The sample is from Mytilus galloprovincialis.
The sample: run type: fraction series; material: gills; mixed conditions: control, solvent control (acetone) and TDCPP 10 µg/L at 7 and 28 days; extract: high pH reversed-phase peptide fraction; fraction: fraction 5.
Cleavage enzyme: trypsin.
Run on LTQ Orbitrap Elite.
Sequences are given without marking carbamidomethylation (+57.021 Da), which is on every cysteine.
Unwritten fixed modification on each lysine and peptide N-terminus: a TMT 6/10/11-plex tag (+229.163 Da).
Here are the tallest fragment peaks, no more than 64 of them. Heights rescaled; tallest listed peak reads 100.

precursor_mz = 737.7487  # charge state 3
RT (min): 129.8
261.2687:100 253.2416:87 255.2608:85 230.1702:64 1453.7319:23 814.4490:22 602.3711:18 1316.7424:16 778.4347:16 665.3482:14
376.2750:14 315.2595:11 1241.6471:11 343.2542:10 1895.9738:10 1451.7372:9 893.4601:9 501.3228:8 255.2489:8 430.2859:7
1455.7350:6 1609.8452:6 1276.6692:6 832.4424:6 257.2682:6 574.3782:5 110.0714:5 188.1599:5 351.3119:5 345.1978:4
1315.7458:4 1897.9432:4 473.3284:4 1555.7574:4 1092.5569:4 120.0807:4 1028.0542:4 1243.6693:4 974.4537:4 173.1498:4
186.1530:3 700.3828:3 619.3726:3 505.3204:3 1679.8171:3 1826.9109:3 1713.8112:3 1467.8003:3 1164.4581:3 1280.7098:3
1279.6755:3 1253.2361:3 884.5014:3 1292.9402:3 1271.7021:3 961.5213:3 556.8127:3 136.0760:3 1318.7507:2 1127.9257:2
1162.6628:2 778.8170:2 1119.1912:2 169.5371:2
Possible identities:
1) LSATPDFKDICEK (almost certain, 99%)
Molecular formula: C90[13C]12H166N19[15N]3O29S | Monoisotopic mass: 2210.2225 Da | Precursor mass error: +0.8 ppm | Explained intensity: 31% | Cleavages seen: 11 of 12 | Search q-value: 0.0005 | Species: Mytilus galloprovincialis | Order not shown by the fragments: P5-D6
Ion assignments: 230.17 -> tag ion, 814.45 -> b6, 602.37 -> b4, 778.43 -> y4, 665.35 -> y3, 376.28 -> y1, 315.26 -> a1, 343.25 -> b1, 893.46 -> y5, 501.32 -> b3, 430.29 -> b2, 832.44 -> internal PDFKD, 574.38 -> a4, 473.33 -> a3, 120.08 -> imm F, 505.32 -> y2, 961.52 -> b7